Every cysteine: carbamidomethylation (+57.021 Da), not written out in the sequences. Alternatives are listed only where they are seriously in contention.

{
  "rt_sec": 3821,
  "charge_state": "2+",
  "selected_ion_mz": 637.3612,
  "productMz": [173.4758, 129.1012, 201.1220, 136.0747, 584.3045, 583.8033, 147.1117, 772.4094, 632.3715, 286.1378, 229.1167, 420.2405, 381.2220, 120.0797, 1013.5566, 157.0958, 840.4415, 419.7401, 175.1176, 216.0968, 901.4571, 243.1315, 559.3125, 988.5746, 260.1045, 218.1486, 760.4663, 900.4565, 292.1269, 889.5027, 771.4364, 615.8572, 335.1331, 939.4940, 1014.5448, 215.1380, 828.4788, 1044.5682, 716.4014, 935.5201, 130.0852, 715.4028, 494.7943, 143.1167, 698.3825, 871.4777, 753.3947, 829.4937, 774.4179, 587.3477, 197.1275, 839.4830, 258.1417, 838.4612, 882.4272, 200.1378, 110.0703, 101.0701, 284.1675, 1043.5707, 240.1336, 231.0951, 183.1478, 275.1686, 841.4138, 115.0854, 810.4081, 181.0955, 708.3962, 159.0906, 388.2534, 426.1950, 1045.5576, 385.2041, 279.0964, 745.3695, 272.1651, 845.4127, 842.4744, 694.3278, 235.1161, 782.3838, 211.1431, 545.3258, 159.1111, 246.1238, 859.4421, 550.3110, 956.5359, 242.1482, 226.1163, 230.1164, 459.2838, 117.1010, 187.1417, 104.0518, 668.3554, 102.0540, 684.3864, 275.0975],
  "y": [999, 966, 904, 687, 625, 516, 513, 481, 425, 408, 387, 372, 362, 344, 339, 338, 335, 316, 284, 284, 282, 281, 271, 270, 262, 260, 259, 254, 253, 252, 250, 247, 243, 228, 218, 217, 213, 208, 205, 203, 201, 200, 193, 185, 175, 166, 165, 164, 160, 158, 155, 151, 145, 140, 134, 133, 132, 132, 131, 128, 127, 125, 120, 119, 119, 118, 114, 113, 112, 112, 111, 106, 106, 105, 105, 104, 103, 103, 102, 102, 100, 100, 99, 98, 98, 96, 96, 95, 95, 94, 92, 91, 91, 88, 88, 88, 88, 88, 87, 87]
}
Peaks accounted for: 102.0540 is immonium E, 120.0797 is immonium F, 129.1012 is a1, 130.0852 is y1-NH3, 147.1117 is y1, 157.0958 is b1, 200.1378 is y2-H2O, 201.1220 is y2-NH3, 218.1486 is y2, 242.1482 is internal AVA, 258.1417 is a2, 286.1378 is b2, 385.2041 is b3, 388.2534 is y4, 494.7943 is y9 2+, 550.3110 is y10-H2O 2+, 559.3125 is y10 2+, 632.3715 is y6, 760.4663 is y7, 889.5027 is y8, 939.4940 is b8-H2O, 988.5746 is y9
Top candidate: (carb)-IEVEKPFAVAK
Estimated confidence: probable
Mods: carbamylation on the N-terminus | Formula: C59H96N14O17 | Calculated mass: 1272.7078 Da | Precursor mass error: +0.0 ppm | Backbone bonds with an ion: 8 of 10 | Neutral mass: 1272.708 Da | Stretches of unproven order: P6-F7, A8-V9

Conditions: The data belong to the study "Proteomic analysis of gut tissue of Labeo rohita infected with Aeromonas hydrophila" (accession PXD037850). Species of origin: Labeo rohita. Experimental condition: material: intestine tissue; treatment: vehicle (PBS injection); time: 48 hours post infection. Proteins were digested with trypsin. These are HCD spectra acquired on Orbitrap Fusion.